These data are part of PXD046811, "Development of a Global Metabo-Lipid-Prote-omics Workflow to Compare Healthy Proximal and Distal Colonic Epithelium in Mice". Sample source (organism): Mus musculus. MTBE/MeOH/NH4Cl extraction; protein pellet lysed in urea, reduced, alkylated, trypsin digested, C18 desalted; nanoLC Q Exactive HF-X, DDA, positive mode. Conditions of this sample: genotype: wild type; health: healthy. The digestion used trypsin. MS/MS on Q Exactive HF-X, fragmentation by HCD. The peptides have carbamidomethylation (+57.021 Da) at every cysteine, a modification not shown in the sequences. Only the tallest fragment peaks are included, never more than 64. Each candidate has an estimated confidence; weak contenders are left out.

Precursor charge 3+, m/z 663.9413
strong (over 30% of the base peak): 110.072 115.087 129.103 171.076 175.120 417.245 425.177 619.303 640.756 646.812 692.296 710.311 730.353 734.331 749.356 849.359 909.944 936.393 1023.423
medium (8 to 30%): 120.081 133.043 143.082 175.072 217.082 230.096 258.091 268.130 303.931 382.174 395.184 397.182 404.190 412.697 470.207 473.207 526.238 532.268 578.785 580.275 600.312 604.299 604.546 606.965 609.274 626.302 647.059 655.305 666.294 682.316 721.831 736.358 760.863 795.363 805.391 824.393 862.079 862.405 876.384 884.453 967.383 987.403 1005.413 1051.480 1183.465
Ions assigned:
  175.120 y1 +R
  417.245 y3 +LE
  532.268 y4 +D
  619.303 y5 +S
  734.331 y6 +D
  849.359 y7 +D
  936.393 y8 +S
  1023.423 y9 +S
  1183.465 y10 +C
  640.756 y11++ +P
  217.082 b2 +SE
  425.177 b4 +AH
  710.311 b7 +PST
  404.190 b8++ +P
  967.383 b9 +C
  1005.413 y9-H2O
  692.296 b7-H2O
  395.184 b8-H2O++
  397.182 a4
  682.316 a7
  175.072 SS internal
  230.096 PC-CO internal
  258.091 PC internal
  110.072 imm(H)
  133.043 imm(C(cam))
Candidate peptides:
* SEAHPSTPCSSDDSDLER [99%]
Monoisotopic mass: 1988.8018 Da
Precursor error: +0.1 ppm
Cleavages seen: 12 of 17
Organism: Mus musculus
Specificity: one end was not made by the enzyme
Residues the ladder does not order: S1-E2, A3-H4, P5-T7, L16-E17